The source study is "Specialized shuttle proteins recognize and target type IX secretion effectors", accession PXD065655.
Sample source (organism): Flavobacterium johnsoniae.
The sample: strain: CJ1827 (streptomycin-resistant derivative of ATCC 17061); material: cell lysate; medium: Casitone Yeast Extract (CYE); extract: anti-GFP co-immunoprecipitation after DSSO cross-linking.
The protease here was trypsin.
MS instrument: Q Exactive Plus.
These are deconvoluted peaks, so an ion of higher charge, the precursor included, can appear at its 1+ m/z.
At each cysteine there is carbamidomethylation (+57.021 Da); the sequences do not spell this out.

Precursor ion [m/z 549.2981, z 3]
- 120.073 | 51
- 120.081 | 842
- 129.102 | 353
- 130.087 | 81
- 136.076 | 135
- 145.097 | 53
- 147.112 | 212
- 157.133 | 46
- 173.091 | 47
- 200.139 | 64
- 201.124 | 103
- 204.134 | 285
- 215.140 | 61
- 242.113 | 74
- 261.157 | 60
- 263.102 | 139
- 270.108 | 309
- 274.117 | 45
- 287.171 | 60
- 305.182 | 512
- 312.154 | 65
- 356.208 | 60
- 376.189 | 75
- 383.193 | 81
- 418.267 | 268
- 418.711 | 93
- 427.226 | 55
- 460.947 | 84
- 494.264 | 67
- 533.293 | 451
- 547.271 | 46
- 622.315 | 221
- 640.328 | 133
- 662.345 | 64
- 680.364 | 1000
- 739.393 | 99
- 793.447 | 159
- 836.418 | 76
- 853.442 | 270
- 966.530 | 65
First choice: [Delta:H(2)C(2)]-ENIKEVNIFDITGK (90%)
Modified residues: an acetaldehyde adduct on the N-terminus; Share of listed intensity explained: 90%; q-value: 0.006; Species: Flavobacterium johnsoniae
Identified fragments: 147.112 y1, 204.134 y2, 305.182 y3, 418.267 y4, 533.293 y5, 680.364 y6, 793.447 y7, 270.108 b2, 383.193 b3, 640.328 b5, 739.393 b6, 853.442 b7, 427.226 b7++, 966.530 b8, 129.102 y1-H2O, 130.087 y1-NH3, 287.171 y3-H2O, 201.124 y4-NH3++, 662.345 y6-H2O, 494.264 b4-NH3, 622.315 b5-H2O, 312.154 b5-NH3++, 836.418 b7-NH3, 418.711 b7-NH3++, 242.113 a2, 215.140 int. IT, 263.102 int. FD, 376.189 int. IFD, 120.081 immonium F